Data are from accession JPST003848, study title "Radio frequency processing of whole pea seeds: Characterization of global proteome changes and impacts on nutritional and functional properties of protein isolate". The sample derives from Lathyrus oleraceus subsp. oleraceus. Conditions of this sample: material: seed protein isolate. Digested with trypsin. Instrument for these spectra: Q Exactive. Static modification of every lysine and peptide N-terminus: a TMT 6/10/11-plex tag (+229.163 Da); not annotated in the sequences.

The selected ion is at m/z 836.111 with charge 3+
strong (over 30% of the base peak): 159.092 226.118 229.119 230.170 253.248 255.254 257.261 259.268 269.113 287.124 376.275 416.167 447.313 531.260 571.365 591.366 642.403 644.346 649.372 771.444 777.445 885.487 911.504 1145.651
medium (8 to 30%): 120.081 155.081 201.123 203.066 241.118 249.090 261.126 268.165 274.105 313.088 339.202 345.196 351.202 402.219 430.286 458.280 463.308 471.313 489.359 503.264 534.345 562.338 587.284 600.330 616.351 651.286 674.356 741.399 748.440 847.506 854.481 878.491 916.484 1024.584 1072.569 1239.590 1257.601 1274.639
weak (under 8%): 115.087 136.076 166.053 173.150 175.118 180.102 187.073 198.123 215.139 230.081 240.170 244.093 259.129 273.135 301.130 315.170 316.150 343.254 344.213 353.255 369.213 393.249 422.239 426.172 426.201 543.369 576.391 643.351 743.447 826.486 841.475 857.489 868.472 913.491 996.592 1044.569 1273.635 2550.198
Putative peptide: DLLAENWSDISDAVVSDAK (99%)
Modifications: only the fixed ones; Elemental formula: C104[13C]8H178N24[15N]2O38; Explained intensity: 31%; Bonds covered: 13 of 18; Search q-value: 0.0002; Organism: Pisum sativum; Neutral mass: 2505.311 Da; Order not fixed by the main ion series: W7-D9, I10-A13
Fragment matches:
* 159.09 = W immonium
* 230.17 = intact tag
* 274.11 = internal SDA
* 316.15 = internal SDI
* 345.20 = b1
* 376.28 = y1
* 430.29 = a2
* 447.31 = y2
* 458.28 = b2
* 543.37 = a3
* 562.34 = y3
* 571.37 = b3
* 642.40 = b4
* 649.37 = y4
* 743.45 = a5
* 748.44 = y5
* 771.44 = b5
* 847.51 = y6
* 857.49 = a6
* 885.49 = b6
* 1273.64 = b9